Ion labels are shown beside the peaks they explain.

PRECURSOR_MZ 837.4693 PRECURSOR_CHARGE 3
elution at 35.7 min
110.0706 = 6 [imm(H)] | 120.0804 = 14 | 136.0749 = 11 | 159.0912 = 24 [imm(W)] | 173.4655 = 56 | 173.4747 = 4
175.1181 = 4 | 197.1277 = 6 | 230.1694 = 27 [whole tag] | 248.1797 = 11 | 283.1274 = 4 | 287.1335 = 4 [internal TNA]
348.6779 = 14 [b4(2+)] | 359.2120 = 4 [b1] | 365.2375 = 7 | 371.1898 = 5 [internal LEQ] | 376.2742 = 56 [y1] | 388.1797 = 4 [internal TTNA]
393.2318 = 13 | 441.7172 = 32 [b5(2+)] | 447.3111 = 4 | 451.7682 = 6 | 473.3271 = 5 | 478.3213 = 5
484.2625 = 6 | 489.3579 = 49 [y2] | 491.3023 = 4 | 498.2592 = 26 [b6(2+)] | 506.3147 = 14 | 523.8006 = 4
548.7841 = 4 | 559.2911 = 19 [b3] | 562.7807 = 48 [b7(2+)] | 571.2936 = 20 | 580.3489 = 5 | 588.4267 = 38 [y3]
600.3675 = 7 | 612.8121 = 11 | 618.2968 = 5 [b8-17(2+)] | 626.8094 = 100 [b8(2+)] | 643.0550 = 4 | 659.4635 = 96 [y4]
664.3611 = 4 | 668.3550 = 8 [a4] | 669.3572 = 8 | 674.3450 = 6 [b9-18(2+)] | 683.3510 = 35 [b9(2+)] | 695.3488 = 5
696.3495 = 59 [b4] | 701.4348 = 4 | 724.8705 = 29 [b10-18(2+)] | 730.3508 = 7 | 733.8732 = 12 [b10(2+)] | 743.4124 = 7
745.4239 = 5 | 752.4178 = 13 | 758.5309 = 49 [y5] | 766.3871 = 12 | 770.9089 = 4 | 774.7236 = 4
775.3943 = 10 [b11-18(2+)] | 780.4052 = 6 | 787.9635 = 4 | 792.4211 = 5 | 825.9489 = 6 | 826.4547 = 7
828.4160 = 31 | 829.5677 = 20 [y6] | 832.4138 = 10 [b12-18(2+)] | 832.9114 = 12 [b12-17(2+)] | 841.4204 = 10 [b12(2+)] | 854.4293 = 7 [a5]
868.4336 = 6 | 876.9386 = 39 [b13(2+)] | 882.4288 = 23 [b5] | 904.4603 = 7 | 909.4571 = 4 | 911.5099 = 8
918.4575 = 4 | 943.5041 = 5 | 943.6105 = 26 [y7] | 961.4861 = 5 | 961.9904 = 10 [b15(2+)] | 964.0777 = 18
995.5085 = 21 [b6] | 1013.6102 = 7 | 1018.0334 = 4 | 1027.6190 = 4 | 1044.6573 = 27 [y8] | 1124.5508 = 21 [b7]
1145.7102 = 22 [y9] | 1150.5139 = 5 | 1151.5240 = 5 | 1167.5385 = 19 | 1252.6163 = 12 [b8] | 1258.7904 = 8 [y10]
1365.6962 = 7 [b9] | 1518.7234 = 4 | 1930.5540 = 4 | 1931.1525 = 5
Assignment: (tmt)-EAEHWLEQLTTNAVAVLK(tmt) (confidence 99%)
Chemical formula: C108[13C]8H186N26[15N]2O33
Calculated mass: 2509.3946 Da
Precursor error: -3.4 ppm
Explained intensity: 69%
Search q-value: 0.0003
From protein: Clustered mitochondria protein homolog (CLU1, G0S6Y4)
Taxon: Chaetomium thermophilum
Order taken from the database: A2-E3

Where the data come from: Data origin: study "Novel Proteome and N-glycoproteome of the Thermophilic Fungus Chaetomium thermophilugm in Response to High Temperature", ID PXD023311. The sample material stems from Thermochaetoides thermophila. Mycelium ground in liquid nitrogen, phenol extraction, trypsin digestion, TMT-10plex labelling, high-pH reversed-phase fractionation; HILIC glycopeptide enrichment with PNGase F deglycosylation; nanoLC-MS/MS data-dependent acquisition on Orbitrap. The sample: strain: CGMCC 3.17990; material: mycelium; medium: CCM medium; time: 3 days growth; temperature: 30, 50 and 55 °C mixed in one TMT set; fraction: 12. Digestion of the proteins employed trypsin. How were the spectra acquired? On Q Exactive Plus, using HCD.